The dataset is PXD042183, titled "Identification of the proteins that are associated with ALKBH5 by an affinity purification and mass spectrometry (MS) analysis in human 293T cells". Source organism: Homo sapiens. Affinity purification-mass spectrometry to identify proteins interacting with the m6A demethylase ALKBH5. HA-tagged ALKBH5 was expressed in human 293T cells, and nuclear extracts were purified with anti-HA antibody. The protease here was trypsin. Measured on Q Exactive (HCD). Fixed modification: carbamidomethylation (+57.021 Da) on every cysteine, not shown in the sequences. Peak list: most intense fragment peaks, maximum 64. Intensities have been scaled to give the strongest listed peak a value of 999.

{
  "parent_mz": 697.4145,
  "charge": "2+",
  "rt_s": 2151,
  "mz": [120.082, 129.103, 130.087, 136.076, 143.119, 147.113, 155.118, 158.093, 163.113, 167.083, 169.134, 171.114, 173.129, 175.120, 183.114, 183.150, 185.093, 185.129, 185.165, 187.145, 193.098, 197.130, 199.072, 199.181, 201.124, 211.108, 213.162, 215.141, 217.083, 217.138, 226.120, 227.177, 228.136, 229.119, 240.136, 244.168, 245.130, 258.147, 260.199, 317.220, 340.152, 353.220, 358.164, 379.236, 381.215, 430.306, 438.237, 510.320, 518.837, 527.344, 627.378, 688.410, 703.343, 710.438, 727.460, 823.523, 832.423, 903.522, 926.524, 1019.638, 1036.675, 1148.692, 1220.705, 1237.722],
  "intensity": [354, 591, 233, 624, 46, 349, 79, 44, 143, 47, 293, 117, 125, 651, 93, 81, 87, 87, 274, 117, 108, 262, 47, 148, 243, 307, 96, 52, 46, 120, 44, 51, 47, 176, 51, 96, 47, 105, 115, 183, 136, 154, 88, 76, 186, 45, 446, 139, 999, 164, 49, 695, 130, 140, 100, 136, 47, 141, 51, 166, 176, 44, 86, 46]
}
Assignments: 518.837 = y(9)++ | 688.410 = precursor-H2O++ | 175.120 = y(1) | 211.108 = b(2)-H2O | 201.124 = a(2) | 1036.675 = y(9) | 229.119 = b(2) | 1019.638 = y(9)-NH3 | 527.344 = y(4) | 710.438 = y(6)-NH3 | 510.320 = y(4)-NH3 | 340.152 = b(3)-H2O | 823.523 = y(7)-NH3 | 727.460 = y(6) | 358.164 = b(3) | 158.093 = y(1)-NH3 | 1148.692 = y(10)-NH3
Proposed peptide: [Acetyl]-VSEPVLSLPVRR
Certainty: 40%
Competing matches: none of these (60%)